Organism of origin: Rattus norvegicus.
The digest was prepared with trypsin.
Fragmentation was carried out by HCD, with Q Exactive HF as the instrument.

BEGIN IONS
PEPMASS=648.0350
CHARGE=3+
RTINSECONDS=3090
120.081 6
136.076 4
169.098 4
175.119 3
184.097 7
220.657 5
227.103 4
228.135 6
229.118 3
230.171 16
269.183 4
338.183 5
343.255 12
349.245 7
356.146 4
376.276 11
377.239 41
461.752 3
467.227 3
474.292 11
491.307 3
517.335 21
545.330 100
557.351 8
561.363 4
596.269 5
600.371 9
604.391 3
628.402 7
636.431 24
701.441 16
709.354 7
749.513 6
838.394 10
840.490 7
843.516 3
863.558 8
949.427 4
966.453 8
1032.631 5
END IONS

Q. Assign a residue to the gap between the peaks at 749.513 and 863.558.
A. With a residue mass of 114.043, asparagine (N) matches the gap of 114.045.

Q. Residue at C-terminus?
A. R, arginine.

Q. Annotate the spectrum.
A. y1+ +R at 175.12; y2+ +Y at 338.18; y3+ +E at 467.23; y4+ +E at 596.27; y5+ +L at 709.35; y6+ +E at 838.39; y7+ +Q at 966.45; b1+ +(+229.16)-L at 343.26; b4+ +PPV at 636.43; b5+ +L at 749.51; b6+ +N at 863.56; y7-NH3+ at 949.43; immonium Y at 136.08; intact tag at 230.17

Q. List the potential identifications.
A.
  (+229.16)-LPPVLNLQELEEYR	high, 99%